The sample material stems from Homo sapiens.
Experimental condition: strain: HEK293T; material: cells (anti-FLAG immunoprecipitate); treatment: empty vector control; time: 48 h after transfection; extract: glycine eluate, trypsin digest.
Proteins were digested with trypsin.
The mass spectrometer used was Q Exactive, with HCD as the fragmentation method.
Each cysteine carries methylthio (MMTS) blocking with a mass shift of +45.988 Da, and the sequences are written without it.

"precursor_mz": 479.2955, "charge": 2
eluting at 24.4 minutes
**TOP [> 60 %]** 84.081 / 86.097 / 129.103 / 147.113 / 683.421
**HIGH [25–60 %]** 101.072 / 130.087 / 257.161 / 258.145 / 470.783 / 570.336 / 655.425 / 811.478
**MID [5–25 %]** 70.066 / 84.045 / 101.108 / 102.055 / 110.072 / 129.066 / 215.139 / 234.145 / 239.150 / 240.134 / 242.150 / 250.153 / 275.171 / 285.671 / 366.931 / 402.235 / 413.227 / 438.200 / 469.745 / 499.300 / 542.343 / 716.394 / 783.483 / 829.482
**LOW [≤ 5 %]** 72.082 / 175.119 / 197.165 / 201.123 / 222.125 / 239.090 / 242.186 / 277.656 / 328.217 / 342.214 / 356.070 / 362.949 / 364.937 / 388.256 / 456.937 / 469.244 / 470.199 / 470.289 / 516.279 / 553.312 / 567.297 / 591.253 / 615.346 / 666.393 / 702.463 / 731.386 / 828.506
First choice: RLTQAIQK (confident, 98%)
PTMs: none | Calculated mass: 956.5767 Da | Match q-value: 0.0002 | Protein: Small ribosomal subunit protein mS40 (MRPS18B, Q9Y676) | Location: 149-156 | Species: Homo sapiens
Fragment ions: 147.113 (y1) | 275.171 (y2) | 388.256 (y3) | 499.300 (b4) | 250.153 (b4 2+) | 570.336 (b5) | 285.671 (b5 2+) | 683.421 (b6) | 342.214 (b6 2+) | 811.478 (b7) | 129.103 (y1-H2O) | 130.087 (y1-NH3) | 257.161 (y2-H2O) | 258.145 (y2-NH3) | 553.312 (b5-NH3) | 666.393 (b6-NH3) | 542.343 (a5) | 655.425 (a6) | 783.483 (a7) | 470.289 (prec-H2O 2+) | 470.783 (prec-NH3 2+) | 215.139 (int(LT)) | 242.150 (int(IQ)) | 84.045 (imm Q-NH3) | 84.081 (imm K-NH3) | 86.097 (imm L/I) | 101.072 (imm Q) | 101.108 (imm K)